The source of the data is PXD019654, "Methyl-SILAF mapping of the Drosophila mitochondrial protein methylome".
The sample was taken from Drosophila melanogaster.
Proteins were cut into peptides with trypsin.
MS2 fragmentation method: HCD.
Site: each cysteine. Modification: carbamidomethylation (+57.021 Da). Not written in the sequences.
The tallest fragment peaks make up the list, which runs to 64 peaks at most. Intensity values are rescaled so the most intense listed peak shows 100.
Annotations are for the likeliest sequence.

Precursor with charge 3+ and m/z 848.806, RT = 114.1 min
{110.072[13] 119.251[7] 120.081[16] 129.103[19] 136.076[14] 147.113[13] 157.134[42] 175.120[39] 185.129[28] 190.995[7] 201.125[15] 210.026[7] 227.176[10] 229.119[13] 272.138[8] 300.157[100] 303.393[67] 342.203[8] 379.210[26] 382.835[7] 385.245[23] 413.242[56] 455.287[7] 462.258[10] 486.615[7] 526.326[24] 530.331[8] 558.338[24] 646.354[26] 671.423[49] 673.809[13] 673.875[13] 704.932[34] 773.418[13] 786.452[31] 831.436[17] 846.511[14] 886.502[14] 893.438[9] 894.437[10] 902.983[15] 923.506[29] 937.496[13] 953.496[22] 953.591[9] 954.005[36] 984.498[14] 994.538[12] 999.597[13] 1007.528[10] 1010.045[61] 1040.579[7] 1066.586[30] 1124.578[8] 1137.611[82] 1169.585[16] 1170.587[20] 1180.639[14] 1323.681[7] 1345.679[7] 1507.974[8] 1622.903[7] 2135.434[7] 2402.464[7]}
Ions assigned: 175.120 is y1 +R; 558.338 is y5; 671.423 is y6 +I; 786.452 is y7 +D; 923.506 is y8 +H; 462.258 is y8^2; 994.538 is y9 +A; 902.983 is y17^2; 953.496 is y18^2 +T; 1010.045 is y19^2 +L; 1066.586 is y20^2 +I; 1180.639 is y22^2 +DL; 185.129 is b2 +AL; 300.157 is b3 +D; 413.242 is b4 +L; 526.326 is b5 +I; 937.496 is b18^2; 272.138 is y2-NH3; 157.134 is a2; 385.245 is a4; 201.125 is internal LD-CO; 227.176 is internal LI; 229.119 is internal LD; 342.203 is internal LDL; 455.287 is internal LDLI; 110.072 is imm. H; 954.005 is y18^2 iso1
Proposed peptide: ALDLILTGRPVGSQEAHDIGLVNR
Estimated confidence: 0.99
PTMs: none | Molecular formula: C110H186N34O35 | Intensity explained: 56% | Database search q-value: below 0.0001 | From protein: LP03547p (Srlp, Q9VG69) | Protein positions: 202-225 | Taxon: Drosophila melanogaster | Residues whose order the peaks leave open: A1-L2, G8-E15, G20-N23